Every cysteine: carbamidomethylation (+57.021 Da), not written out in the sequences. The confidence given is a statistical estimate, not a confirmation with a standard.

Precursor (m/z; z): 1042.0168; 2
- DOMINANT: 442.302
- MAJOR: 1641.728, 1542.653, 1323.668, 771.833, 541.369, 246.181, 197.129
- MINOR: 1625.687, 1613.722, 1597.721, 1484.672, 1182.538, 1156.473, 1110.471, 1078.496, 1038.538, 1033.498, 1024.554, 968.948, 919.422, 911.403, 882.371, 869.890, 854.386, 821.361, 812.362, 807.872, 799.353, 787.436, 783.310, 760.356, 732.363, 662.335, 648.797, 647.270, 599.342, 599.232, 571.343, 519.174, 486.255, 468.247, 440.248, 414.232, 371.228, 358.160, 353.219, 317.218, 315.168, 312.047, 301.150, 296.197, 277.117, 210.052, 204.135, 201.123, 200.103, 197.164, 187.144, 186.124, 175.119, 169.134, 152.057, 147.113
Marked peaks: no assignments
Candidate: not identified
Neutral mass: 2082.019 Da

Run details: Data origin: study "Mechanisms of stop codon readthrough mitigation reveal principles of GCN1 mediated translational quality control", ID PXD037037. Organisms in this study: Caenorhabditis elegans and Homo sapiens. Protease for the digest: trypsin. Fragment spectra were generated by HCD and measured on Q Exactive HF.